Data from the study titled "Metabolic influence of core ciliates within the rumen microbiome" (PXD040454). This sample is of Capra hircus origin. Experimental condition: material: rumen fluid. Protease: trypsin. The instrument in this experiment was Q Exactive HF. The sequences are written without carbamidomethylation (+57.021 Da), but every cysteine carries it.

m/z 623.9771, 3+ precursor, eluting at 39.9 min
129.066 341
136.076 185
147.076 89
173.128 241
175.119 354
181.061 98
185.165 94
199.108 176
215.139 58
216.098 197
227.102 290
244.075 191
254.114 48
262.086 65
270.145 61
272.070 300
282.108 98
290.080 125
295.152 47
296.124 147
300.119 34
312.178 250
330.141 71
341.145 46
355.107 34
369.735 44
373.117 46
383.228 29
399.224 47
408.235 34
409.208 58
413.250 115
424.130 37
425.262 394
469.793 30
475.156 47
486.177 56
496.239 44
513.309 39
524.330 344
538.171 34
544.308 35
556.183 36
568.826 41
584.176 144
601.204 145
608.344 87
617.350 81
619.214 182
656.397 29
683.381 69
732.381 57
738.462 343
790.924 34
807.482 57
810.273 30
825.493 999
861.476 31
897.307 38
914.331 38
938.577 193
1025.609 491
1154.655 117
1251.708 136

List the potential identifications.
ECTNNPESISLTVLHR [very strong]

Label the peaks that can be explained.
175.119: y1, 199.108: internal PE-CO, 215.139: internal LT, 216.098: internal TN, 227.102: internal PE, 262.086: a2, 272.070: b2-H2O, 290.080: b2, 295.152: y2-NH3, 312.178: y2, 330.141: internal TNN, 341.145: internal NPE, 369.735: y6^2, 373.117: b3-H2O, 408.235: y3-NH3, 413.250: y7^2, 425.262: y3, 469.793: y8^2, 513.309: y9^2, 524.330: y4, 568.826: y10-H2O^2, 601.204: b5-H2O, 617.350: y11-H2O^2, 619.214: b5, 683.381: y12^2, 738.462: y6, 790.924: y14^2, 807.482: y7-H2O, 825.493: y7, 914.331: b8-H2O, 938.577: y8, 1025.609: y9, 1154.655: y10, 1251.708: y11

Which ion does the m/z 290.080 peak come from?
The peak at m/z 290.080 is the ion b2, which here means the first 2 residues (EC), charge 1+.

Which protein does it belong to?
Lipid-binding serum glycoprotein N-terminal domain-containing protein (LOC102170799, A0A452FIU2), residues 167 to 182.